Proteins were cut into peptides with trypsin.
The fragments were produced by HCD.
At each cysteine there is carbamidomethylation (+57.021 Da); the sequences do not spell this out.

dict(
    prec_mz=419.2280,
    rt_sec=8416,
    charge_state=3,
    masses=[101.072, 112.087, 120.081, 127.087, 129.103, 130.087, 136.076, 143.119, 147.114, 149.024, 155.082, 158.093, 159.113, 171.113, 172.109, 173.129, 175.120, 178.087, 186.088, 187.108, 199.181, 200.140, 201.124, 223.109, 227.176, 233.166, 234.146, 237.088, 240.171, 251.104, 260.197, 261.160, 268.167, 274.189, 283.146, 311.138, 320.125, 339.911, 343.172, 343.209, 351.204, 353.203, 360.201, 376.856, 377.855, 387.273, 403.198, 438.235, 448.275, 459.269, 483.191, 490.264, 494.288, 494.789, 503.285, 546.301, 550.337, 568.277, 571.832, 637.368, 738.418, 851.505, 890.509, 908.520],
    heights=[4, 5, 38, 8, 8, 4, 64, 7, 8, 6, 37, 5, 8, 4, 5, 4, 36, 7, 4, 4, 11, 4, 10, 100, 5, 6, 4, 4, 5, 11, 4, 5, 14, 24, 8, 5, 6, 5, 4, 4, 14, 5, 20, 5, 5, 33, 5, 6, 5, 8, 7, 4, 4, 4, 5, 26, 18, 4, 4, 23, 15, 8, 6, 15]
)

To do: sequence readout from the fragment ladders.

Since the precursor at m/z 419.2280 has charge 3+, its neutral mass is 1254.662 Da.

y ions read from the C-terminal end; the starting point is water plus a proton (19.018):
y1 175.120: +156.102 = R
y2 274.189: +99.069 = V
y3 387.273: +113.084 = L/I
y4 550.337: +163.064 = Y
y5 637.368: +87.031 = S
y6 738.418: +101.050 = T
y7 851.505: +113.087 = L/I
y8 908.520: +57.015 = G
Mass difference, last y ion to MH+: 347.15 = residues left unassigned

From these steps alone: <347.15>GLTSYLVR. Each L may be isoleucine.

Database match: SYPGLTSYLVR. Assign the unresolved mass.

347.15 = SYP (calculated 347.148)
Total: 1254.661 Da calculated, 1254.662 Da from the precursor.

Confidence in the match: 0.99
Peak assignments:
y1 175.12
y2 274.19
y3 387.27
y4 550.34
y5 637.37
y6 738.42
y7 851.51
y8 908.52
b2 251.10
y1-NH3 158.09
y8-H2O 890.51
y9-H2O²⁺ 494.29
a2 223.11
internal PG-CO 127.09
internal GL-CO 143.12
internal PG 155.08
internal GL 171.11
internal PGL 268.17
immonium R-NH3 112.09
immonium Y 136.08
y9-H2O²⁺ M+1 494.79
Apparently also in the isolation window: YFGDIISVGQR/3 at m/z 418.89, with b2 311.14, y3 360.20, y4 459.27, b4 483.19, y5 546.30